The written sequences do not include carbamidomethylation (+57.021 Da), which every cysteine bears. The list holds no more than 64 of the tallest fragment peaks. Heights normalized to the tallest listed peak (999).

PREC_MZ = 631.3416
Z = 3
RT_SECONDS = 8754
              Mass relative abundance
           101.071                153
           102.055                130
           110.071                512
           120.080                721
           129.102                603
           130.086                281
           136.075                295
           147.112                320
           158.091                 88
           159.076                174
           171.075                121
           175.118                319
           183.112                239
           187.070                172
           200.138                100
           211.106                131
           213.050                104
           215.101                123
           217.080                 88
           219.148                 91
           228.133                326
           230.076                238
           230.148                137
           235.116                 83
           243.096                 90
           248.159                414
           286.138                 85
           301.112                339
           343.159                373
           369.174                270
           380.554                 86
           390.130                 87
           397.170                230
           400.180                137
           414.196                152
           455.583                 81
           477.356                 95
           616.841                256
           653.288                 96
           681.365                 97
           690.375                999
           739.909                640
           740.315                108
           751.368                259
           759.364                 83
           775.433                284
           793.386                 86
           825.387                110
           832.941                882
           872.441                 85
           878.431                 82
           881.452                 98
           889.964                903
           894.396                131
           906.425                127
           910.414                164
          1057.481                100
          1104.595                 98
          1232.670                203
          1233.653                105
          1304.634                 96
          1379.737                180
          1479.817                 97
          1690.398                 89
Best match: INDAVFTGTDRVEIITK
Estimated confidence: 99%
Modified residues: none
Monoisotopic mass: 1891.0051 Da
Bonds covered: 8 of 16
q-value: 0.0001
From protein: non-specific serine/threonine protein kinase (bma-unc-22, A0A0K0JSP5)
Residues: 3496-3512
Taxon: Brugia malayi
Precursor neutral mass: 1891.003 Da
Order not fixed by the main ion series: T7-I15
Matched peaks:
y12++ 690.375
y16++ 889.964
y15++ 832.941
F immonium 120.080
y13++ 739.909
y1-H2O 129.102
y2 248.159
b3 343.159
internal NDA 301.112
b2 228.133
y1 147.112
y14++ 775.433
y1-NH3 130.086
y11++ 616.841
internal ND 230.076
b4-NH3 397.170
y11 1232.670
y12 1379.737
internal TG 159.076
internal DA 187.070
b4 414.196
internal NDAV 400.180
y2-H2O 230.148
b2-NH3 211.106
E immonium 102.055
a2 200.138
y16-NH3++ 881.452
y12-H2O++ 681.365
internal TD 217.080
internal DAV 286.138
Likely also present: NEM(ox)PPHLFAVSDEAYR (3+, m/z 631.29): y1 175.118, y5 653.288, y6 740.315, y8 910.414, y9 1057.481

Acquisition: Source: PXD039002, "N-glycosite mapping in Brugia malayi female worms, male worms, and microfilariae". Sample from Brugia malayi. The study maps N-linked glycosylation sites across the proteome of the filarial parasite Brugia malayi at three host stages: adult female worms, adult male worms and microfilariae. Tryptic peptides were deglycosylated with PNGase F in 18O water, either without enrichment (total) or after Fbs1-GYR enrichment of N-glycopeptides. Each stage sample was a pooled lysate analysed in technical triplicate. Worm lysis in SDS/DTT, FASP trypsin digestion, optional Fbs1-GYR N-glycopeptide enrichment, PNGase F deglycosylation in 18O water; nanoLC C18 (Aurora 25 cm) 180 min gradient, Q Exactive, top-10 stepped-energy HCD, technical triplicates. The sample: material: whole worms; time: adult male; treatment: PNGase F deglycosylation in 18O water; extract: total tryptic peptides (no enrichment). Cleavage enzyme: trypsin. Note that the instrument was Q Exactive.